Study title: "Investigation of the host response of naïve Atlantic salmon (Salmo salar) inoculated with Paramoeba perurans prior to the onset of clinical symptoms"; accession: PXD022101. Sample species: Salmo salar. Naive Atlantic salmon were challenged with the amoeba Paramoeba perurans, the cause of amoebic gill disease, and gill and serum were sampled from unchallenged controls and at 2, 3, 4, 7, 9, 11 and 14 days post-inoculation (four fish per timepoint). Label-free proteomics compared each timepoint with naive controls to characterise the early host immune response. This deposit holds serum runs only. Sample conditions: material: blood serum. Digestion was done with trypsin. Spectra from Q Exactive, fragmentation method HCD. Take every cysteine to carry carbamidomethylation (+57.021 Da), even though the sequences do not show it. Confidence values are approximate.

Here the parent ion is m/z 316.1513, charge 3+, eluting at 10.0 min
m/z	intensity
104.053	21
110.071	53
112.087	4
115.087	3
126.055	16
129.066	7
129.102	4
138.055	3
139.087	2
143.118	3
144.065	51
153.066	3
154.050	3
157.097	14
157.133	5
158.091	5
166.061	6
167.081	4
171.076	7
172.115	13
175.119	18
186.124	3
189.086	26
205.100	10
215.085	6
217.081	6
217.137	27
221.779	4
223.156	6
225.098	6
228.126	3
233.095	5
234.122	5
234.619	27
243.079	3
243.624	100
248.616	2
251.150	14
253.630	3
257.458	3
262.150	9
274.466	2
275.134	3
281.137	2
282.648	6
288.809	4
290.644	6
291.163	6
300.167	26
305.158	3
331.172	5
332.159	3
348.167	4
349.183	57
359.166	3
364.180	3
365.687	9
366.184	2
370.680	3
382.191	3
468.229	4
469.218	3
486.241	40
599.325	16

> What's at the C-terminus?
Arginine, symbol R.

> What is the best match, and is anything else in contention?
DTMLHSSR (prob. 0.99)

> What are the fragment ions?
ion	m/z
imm(M)	104.053
imm(H)	110.071
imm(R-NH3)	112.087
y_1-NH3	158.091
y_1	175.119
a_2	189.086
int TM-CO	205.100
int TM-H2O	215.085
b_2	217.081
int LH-CO	223.156
int HS	225.098
int TM	233.095
y_4-H2O²⁺	234.619
y_4²⁺	243.624
int LH	251.150
y_2	262.150
y_5-H2O²⁺	291.163
y_5²⁺	300.167
y_3-H2O	331.172
y_3-NH3	332.159
y_3	349.183
y_6²⁺	365.687
int MLH	382.191
y_4-H2O	468.229
y_4-NH3	469.218
y_4	486.241
y_5	599.325

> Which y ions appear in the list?
y1, y2, y3, y4, y5 and y6.

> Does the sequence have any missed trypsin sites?
None.